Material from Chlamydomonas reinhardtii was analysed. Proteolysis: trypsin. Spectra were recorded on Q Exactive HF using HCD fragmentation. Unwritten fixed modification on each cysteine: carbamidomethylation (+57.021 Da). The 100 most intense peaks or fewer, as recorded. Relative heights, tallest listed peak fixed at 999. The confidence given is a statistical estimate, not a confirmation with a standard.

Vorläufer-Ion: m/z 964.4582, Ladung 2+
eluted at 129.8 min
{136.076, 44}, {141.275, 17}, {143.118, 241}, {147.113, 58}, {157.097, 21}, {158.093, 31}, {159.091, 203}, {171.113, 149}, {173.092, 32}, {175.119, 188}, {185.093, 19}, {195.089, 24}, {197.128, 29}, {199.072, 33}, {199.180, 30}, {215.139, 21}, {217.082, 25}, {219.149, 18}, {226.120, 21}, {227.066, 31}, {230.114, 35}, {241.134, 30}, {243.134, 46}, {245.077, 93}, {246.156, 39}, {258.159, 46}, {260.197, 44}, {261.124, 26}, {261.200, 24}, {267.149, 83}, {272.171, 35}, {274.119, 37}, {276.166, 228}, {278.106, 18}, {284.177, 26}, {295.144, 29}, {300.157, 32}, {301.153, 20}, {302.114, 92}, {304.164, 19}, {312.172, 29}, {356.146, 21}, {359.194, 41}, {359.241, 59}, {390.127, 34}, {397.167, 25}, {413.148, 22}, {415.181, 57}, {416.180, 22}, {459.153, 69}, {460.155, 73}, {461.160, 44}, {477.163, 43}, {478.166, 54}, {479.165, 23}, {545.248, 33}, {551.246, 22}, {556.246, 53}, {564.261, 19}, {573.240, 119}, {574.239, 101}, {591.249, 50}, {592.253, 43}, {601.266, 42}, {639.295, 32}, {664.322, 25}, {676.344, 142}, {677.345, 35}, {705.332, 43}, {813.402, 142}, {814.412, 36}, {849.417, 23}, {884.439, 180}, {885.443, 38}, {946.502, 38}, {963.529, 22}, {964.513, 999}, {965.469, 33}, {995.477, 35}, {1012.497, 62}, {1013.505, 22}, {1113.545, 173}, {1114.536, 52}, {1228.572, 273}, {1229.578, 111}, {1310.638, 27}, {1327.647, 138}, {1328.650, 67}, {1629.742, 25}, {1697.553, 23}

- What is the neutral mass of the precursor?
  Neutral mass: 1926.902 Da; formula: (m/z − 1.00728) × 2.

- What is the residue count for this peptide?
  It has 17 residues.

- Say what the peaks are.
  y1 (175.119), y2 (246.156), y3 (359.241), y6 (676.344), y7 (813.402), y8 (884.439), y9 (1012.497), y10 (1113.545), y11 (1228.572), y12 (1327.647), y12++ (664.322), b2 (171.113), b3 (300.157), b4 (415.181), b5 (601.266), y1-NH3 (158.093), y9-NH3 (995.477), b4-H2O (397.167), a2 (143.118), int. HG (195.089), int. DT-H2O (199.072), int. LE-CO (215.139), int. DT (217.082), int. ED-H2O (227.066), int. TQ (230.114), int. LE (243.134), int. ED (245.077), int. DW-CO (274.119), int. TQA (301.153), int. DW (302.114), int. DTQA (416.180), W immonium (159.091), y6 iso1 (677.345), y7 iso1 (814.412), y8 iso1 (885.443), y9 iso1 (1013.505), y11 iso1 (1229.578), y12 iso1 (1328.650)

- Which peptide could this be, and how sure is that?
    GLEDWVDTQAHGMELAR 99%

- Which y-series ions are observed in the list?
  y1, y2, y3, y6, y7, y8, y9, y10, y11 and y12.

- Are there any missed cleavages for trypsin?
  No missed cleavages.